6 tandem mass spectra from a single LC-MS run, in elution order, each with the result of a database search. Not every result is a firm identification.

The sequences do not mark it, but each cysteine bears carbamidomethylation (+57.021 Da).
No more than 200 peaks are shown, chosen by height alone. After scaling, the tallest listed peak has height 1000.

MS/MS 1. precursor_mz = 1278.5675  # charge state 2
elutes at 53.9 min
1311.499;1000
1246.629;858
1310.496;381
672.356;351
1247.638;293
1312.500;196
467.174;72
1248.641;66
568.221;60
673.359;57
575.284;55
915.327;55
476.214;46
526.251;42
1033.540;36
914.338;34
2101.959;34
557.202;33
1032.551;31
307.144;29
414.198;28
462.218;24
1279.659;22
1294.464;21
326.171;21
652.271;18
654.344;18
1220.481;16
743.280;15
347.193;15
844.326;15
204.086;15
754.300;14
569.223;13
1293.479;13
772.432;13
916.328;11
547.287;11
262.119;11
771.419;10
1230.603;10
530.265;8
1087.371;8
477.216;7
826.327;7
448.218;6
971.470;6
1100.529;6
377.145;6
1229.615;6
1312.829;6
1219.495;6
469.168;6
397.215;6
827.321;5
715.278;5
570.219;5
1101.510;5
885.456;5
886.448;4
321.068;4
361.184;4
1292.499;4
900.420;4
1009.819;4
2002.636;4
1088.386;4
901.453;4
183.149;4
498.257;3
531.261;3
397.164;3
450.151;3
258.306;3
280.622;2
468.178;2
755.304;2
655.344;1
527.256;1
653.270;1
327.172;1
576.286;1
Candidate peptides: unknown

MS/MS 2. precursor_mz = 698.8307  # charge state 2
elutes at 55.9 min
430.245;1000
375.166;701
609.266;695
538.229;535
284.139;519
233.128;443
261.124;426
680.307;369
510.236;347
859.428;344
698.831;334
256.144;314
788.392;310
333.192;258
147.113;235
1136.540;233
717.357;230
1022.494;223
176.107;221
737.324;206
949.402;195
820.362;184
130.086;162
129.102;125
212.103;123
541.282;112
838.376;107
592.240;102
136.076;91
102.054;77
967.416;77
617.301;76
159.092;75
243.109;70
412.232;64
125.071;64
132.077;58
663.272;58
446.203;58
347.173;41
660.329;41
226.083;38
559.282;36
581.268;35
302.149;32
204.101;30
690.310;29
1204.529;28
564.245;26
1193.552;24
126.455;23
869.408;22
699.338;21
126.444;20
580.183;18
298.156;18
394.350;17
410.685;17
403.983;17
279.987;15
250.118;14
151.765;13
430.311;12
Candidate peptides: none found

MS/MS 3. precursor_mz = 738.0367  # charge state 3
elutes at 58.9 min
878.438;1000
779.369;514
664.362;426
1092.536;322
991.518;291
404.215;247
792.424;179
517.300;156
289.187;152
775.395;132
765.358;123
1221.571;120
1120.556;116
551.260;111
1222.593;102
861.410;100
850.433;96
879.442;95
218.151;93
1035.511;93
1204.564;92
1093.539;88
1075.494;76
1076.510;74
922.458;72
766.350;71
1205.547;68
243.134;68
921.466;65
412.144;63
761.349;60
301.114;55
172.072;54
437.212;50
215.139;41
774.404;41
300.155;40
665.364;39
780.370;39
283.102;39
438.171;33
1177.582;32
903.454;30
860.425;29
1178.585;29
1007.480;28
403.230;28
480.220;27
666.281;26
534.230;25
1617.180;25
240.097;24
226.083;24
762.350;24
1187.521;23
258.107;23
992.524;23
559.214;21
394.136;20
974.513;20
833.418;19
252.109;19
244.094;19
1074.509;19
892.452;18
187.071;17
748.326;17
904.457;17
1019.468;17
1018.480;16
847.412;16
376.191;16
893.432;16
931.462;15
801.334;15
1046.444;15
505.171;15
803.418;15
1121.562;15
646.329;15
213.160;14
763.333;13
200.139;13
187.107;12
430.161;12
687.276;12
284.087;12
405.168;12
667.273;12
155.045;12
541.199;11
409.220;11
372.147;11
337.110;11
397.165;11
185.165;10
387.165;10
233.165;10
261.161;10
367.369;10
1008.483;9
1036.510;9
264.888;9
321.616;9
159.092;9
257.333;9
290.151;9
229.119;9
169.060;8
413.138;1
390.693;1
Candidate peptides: none found
A peptide near this m/z would explain some peaks: LGEHNIDVLEGNEQFINAAK (3+, m/z 737.71): y2 at 218.151, y3 at 289.187, b3 at 300.155, y4 at 403.230, b4 at 437.212, b5 at 551.260, b7 at 779.369, b8 at 878.438, b9 at 991.518, b10 at 1120.556, b11 at 1177.582

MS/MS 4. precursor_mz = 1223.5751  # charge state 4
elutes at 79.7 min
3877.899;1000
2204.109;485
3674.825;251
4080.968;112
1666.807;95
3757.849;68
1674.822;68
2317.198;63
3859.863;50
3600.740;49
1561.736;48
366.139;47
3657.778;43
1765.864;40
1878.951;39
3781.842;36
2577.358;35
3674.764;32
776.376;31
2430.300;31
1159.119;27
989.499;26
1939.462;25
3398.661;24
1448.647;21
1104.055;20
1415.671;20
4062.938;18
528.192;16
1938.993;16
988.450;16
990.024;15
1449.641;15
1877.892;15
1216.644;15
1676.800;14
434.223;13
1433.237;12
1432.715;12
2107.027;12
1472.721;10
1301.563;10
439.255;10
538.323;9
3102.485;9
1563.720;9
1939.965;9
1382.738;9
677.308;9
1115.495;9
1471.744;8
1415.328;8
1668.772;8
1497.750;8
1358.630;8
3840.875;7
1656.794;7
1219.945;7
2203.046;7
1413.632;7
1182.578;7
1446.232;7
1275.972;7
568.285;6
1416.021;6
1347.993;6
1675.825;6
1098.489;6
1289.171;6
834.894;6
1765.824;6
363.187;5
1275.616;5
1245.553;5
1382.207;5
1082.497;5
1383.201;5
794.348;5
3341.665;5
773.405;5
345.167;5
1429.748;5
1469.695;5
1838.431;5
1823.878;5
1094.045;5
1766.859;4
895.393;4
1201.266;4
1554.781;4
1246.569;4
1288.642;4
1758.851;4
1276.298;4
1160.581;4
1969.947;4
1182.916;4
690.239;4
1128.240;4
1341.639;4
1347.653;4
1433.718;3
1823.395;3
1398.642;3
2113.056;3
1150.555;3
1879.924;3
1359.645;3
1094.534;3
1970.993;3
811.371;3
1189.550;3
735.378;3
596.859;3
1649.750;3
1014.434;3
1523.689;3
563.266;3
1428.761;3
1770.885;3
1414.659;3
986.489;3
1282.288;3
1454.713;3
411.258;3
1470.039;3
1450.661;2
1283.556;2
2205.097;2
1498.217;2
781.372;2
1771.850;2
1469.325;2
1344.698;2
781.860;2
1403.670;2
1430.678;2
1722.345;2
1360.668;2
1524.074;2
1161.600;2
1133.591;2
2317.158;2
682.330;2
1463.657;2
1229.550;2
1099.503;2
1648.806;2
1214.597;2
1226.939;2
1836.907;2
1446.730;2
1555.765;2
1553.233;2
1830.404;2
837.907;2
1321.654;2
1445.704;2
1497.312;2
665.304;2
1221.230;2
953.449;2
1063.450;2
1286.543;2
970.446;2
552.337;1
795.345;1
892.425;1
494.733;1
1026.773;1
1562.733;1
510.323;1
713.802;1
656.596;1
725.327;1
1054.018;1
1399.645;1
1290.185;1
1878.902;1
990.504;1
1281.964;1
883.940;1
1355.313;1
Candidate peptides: not identified

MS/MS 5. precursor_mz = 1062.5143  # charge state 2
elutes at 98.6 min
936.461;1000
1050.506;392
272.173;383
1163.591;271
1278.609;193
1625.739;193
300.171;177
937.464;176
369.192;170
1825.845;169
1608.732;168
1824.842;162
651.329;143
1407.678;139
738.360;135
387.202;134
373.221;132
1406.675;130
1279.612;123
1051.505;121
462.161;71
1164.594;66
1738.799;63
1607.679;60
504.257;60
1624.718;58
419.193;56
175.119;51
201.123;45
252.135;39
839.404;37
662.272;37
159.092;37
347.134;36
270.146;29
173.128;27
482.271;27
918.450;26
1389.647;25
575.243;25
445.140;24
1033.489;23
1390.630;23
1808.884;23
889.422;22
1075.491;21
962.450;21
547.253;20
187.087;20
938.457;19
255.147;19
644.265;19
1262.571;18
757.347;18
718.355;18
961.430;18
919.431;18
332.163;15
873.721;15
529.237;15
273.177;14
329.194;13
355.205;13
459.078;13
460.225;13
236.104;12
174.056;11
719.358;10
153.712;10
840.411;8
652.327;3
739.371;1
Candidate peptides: unassigned

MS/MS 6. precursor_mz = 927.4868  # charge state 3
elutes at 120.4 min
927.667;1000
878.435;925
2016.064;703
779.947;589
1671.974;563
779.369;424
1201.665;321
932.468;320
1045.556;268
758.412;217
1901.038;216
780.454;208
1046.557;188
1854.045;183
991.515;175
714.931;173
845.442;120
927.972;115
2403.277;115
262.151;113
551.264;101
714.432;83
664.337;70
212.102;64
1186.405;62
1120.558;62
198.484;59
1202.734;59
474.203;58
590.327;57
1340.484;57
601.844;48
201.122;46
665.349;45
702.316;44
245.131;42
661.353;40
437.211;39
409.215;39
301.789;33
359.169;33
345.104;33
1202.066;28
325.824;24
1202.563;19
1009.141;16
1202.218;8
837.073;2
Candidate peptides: no confident match

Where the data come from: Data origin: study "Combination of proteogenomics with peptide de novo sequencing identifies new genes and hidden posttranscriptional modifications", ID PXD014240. The sample was obtained from Sordaria macrospora. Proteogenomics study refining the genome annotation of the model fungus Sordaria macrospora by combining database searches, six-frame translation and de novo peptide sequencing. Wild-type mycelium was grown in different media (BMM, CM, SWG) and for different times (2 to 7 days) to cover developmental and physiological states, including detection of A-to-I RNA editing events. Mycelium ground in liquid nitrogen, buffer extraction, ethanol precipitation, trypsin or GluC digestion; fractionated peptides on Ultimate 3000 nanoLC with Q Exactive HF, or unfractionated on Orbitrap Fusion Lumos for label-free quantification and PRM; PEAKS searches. Conditions of this sample: strain: R19027 (wild type); genotype: wild type; genome: PRJNA391581; material: mycelium; time: 7 days; medium: BMM liquid medium; method: trypsin digestion, pH 8. Protein digestion was performed with trypsin.